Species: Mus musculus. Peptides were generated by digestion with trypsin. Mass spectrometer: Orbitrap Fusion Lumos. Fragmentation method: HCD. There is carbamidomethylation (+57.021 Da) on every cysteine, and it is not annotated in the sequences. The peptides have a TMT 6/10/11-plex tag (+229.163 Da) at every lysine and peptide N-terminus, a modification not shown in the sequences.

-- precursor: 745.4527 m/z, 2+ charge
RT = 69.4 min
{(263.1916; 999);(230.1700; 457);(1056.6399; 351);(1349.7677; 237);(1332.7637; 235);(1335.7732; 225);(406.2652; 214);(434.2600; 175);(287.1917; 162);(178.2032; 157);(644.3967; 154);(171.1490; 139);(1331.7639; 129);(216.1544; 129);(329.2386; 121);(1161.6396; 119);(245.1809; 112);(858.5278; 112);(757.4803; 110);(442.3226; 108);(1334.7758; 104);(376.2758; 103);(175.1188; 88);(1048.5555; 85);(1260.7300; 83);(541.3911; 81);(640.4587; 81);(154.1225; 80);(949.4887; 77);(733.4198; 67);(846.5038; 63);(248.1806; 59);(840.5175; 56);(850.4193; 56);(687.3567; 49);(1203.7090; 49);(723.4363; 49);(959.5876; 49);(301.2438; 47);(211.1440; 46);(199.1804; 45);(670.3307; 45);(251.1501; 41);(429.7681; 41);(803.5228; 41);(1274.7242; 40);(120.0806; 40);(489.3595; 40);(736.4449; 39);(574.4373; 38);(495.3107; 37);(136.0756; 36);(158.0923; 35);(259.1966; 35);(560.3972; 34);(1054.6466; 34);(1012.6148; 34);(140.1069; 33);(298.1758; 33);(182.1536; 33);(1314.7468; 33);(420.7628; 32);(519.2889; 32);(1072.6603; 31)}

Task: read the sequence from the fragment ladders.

For the precursor at m/z 745.4527 in charge state 2+, the neutral mass is 1488.891 Da.

y ions in order from the C-terminus, measured from water plus a proton (19.018):
y1 175.1188: +156.1010 = R
y(n) 519.2889: +344.1701 = a gap (residues unknown)
y(n) 733.4198: +214.1309 = tentatively L/I + T, order unknown
y(n) 846.5038: +113.0840 = L/I
y(n) 959.5876: +113.0838 = L/I
y(n) 1056.6399: +97.0523 = P
y(n) 1203.7090: +147.0691 = F
From the last y ion to the intact peptide (MH+): 286.19 = G with the terminal +229.16

b ions, from the N-terminus, starting at a proton (1.007):
b1 287.1917: +286.1844 = G with the terminal +229.16
b2 434.2600: +147.0683 = F
b4 644.3967: +210.1367 = tentatively L/I + P, order unknown
b5 757.4803: +113.0836 = L/I
b6 858.5278: +101.0475 = T
b8 1072.6603: +214.1325 = tentatively L/I + T, order unknown

Given the precursor mass, the b ion at 858.5278 and the y ion at 519.2889 break bonds that are 113.09 apart: L/I
Given the precursor mass, the b ion at 1072.6603 and the y ion at 519.2889 break bonds that are 101.04 apart: T
Given the precursor mass, the b ion at 1072.6603 and the y ion at 175.1188 break bonds that are 243.13 apart: tentatively R + S, order unknown

What the steps support is GFPLLTLT<gap 243.13>R; they leave the rest open. Any L could be I.

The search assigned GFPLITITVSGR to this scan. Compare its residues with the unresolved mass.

VSG accounts for the 243.13 gap (calc. 243.122).
The peptide's calculated mass is 1488.887 Da.

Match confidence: confident
Fragment matches:
120.0806  immonium F
158.0923  y1-NH3
175.1188  y1
230.1700  cleaved tag
259.1966  a1
287.1917  b1
406.2652  a2
434.2600  b2
519.2889  y5
644.3967  b4
733.4198  y7
736.4449  p-H2O²⁺
757.4803  b5
840.5175  b6-H2O
846.5038  y8
858.5278  b6
959.5876  y9
1054.6466  b8-H2O
1056.6399  y10
1072.6603  b8
1203.7090  y11